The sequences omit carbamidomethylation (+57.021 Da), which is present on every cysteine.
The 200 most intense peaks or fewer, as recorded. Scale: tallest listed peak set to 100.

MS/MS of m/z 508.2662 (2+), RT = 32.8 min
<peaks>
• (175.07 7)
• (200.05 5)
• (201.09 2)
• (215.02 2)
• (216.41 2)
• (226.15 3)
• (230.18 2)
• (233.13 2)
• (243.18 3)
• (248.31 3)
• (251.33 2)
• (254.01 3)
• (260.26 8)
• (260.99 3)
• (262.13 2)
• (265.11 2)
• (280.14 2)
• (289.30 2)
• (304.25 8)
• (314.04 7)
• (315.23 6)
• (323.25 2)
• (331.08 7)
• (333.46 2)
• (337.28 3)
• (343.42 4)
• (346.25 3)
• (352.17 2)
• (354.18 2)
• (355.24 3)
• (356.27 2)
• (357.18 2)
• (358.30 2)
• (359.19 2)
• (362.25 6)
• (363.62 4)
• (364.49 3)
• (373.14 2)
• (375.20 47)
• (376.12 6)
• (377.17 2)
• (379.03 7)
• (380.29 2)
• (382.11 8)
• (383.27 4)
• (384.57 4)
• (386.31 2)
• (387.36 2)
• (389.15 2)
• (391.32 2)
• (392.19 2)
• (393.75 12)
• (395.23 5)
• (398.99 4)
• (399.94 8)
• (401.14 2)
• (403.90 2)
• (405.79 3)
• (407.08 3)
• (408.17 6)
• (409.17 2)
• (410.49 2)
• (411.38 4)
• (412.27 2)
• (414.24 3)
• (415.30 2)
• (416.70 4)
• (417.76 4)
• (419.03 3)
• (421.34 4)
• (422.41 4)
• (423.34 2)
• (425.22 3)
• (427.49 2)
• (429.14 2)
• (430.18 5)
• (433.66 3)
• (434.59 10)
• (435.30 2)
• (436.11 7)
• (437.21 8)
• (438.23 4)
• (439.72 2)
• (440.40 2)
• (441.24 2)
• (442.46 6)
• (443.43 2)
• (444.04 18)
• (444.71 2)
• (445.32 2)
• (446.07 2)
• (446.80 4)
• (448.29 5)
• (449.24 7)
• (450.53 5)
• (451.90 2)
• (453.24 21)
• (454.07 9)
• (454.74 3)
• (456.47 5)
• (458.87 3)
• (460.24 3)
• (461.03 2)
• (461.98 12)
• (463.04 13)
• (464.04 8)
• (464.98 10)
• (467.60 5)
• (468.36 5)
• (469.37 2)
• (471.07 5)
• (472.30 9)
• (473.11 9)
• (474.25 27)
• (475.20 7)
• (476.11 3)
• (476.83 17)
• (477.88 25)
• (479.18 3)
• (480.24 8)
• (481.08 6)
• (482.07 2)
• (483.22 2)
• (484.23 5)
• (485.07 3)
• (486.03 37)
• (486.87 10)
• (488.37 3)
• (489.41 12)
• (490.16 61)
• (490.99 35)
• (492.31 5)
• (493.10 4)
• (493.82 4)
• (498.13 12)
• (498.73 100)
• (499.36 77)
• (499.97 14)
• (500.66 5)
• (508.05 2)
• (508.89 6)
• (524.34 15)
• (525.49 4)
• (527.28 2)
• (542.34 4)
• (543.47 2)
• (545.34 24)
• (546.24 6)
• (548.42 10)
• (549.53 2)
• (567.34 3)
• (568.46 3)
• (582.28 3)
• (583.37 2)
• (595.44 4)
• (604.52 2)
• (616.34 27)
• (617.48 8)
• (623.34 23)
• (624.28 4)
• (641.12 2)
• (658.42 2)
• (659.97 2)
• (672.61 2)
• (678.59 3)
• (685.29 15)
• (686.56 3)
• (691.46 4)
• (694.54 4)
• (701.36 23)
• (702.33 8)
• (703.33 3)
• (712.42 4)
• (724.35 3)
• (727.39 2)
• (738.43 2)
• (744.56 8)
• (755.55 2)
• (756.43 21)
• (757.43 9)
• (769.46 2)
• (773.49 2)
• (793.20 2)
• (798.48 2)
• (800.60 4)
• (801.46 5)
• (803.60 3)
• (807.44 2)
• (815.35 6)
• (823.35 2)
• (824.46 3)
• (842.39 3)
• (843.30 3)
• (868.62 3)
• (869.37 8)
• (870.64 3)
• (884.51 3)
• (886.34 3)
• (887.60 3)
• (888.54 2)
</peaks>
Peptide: EAAQAAVAER
Certainty: strong
PTMs: none
Calculated monoisotopic mass: 1014.5094 Da
Precursor error: +8.3 ppm
Matched intensity: 27%
From protein: Cyclic nucleotide-binding domain protein (MXAN_4084, Q1D511)
Location: 53-62
Protein's organism: Myxococcus xanthus
Precursor neutral mass: 1014.518 Da
Order not fixed by the main ion series: none
Fragment assignments: 175.07 y(1), 304.25 y(2), 375.20 y(3), 376.12 y(3) 13C, 444.04 y(9)²⁺, 453.24 b(5)-H2O, 454.07 b(5)-H2O 13C, 474.25 y(4), 475.20 y(4) 13C, 499.36 precursor-H2O²⁺, 524.34 b(6)-H2O, 525.49 b(6)-H2O 13C, 542.34 b(6), 543.47 b(6) 13C, 545.34 y(5), 546.24 y(5) 13C, 616.34 y(6), 617.48 y(6) 13C, 623.34 b(7)-H2O, 712.42 b(8), 744.56 y(7), 869.37 y(9)-NH3

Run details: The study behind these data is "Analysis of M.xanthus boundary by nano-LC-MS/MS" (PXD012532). The sample was sourced from Myxococcus xanthus DK 1622. Recorded for this sample: strain: DK1622; material: colony cells from interaction zone; medium: CTT agar (1.5%); pairing: wild type with wild type (non-boundary); genotype: wild type. The sample was digested using trypsin. Instrument and fragmentation method: LTQ Orbitrap Velos, CID. Low-resolution MS/MS; allow 0.5 m/z on fragment masses.